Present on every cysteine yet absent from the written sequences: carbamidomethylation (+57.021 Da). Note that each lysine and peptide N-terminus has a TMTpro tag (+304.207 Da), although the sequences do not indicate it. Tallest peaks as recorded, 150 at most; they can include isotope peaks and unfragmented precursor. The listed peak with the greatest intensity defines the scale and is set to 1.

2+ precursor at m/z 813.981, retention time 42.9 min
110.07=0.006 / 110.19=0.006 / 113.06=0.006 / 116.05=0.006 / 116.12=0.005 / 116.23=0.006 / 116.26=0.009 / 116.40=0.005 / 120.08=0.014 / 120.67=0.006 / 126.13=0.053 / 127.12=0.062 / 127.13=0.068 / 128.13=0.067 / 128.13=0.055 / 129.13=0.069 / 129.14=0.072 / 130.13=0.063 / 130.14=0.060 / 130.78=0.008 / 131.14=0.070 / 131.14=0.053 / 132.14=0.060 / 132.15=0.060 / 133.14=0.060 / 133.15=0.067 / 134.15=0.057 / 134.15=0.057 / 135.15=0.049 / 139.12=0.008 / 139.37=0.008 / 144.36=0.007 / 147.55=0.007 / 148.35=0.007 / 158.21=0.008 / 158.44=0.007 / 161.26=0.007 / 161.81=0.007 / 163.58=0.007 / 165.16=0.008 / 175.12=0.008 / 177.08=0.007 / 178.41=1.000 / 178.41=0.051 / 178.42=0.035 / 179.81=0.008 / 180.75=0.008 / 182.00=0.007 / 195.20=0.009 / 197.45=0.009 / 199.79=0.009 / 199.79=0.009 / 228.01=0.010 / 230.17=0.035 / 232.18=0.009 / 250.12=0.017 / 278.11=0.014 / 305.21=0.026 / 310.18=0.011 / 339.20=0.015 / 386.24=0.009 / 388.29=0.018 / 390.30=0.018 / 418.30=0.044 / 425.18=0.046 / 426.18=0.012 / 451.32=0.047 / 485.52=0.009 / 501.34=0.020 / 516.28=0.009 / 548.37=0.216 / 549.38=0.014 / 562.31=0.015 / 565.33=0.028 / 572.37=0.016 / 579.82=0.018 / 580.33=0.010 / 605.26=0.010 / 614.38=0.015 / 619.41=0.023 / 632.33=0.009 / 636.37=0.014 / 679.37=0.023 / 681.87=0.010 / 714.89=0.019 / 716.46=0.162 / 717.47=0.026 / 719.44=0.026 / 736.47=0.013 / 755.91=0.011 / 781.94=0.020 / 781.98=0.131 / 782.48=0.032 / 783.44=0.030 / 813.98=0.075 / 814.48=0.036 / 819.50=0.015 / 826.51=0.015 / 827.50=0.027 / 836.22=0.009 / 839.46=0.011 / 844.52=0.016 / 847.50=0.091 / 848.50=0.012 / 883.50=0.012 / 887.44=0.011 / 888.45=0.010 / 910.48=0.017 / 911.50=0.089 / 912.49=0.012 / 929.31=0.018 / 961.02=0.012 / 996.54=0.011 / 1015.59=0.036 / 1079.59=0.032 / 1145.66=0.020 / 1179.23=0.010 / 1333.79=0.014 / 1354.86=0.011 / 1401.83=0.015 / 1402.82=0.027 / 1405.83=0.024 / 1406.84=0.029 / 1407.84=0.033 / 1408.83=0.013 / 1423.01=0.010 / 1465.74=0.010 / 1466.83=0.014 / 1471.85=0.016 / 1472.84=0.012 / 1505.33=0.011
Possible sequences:
#1 LM(ox)AFQPAPK (firm)
Intensity explained: 54% | Backbone bonds with an ion: 8 of 8 | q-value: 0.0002 | From protein: Pyrroline-5-carboxylate reductase 2 (PYCR2, Q96C36) | Taxon: Homo sapiens | Measured neutral mass: 1625.947 Da | Stretches of unproven order: none
Interpreted peaks: imm F (120.08), reporter (126.13), reporter (127.12), reporter (127.13), reporter (128.13), reporter (128.13), reporter (129.13), reporter (129.14), reporter (130.13), reporter (130.14), reporter (131.14), reporter (131.14), reporter (132.14), reporter (132.15), reporter (133.14), reporter (133.15), reporter (134.15), reporter (134.15), reporter (135.15), intact tag (305.21), a(1)+ (390.30), b(1)+ (418.30), y(1)+ (451.32), b(2)-CH4SO+ (501.34), y(2)+ (548.37), y(2)+ M+1 (549.38), b(2)+ (565.33), b(3)-CH4SO+ (572.37), y(3)+ (619.41), b(3)+ (636.37), y(4)+ (716.46), y(4)+ M+1 (717.47), b(4)-CH4SO+ (719.44), p-CH4SO++ (781.98), p-CH4SO++ M+1 (782.48), b(4)+ (783.44), p++ (813.98), p++ M+1 (814.48), y(5)-NH3+ (827.50), y(5)+ (844.52), b(5)-CH4SO+ (847.50), b(5)-CH4SO+ M+1 (848.50), a(5)+ (883.50), b(5)+ (911.50), b(5)+ M+1 (912.49), b(7)-CH4SO+ (1015.59), b(7)+ (1079.59), y(8)-CH4SO+ (1145.66)

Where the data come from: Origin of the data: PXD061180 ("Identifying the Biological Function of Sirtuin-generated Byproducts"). Organism of origin: Homo sapiens. Enzymatic digestion was performed using trypsin. How were the spectra acquired? On Orbitrap Fusion Lumos, using HCD.